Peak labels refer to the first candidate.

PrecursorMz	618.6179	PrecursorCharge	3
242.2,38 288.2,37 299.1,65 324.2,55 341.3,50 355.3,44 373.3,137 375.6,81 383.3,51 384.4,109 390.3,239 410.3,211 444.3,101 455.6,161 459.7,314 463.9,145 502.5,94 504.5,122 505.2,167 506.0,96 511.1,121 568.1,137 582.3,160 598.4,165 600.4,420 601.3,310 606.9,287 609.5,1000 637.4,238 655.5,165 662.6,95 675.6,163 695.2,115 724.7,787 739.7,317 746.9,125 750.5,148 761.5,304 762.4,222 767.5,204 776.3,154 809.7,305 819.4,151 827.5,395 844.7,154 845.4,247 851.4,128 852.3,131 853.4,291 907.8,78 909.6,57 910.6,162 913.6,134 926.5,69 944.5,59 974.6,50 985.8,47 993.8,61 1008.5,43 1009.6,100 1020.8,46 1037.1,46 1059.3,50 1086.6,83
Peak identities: 505.2 (b9^2) | 598.4 (b11^2) | 600.4 (y10-H2O^2) | 609.5 (y10^2) | 637.4 (b6) | 750.5 (b7) | 845.4 (y7) | 910.6 (b8) | 926.5 (y8-H2O) | 944.5 (y8) | 1009.6 (b9)
Likeliest peptide: HGMTPIIC(+57.02)VGETDEER(+10.01)
Assignment confidence: outside chance
Observed mass: 1852.832 Da

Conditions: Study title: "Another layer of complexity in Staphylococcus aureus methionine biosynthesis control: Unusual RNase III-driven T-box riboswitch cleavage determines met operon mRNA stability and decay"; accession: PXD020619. Sample source (organism): Staphylococcus aureus subsp. aureus str. Newman. Experimental condition: strain: Newman; material: cells; medium: chemically defined medium without methionine; treatment: methionine addition after methionine deprivation; dose: 10 mM methionine. Peptides were produced with trypsin as the protease. Low-resolution MS/MS; allow 0.5 m/z on fragment masses.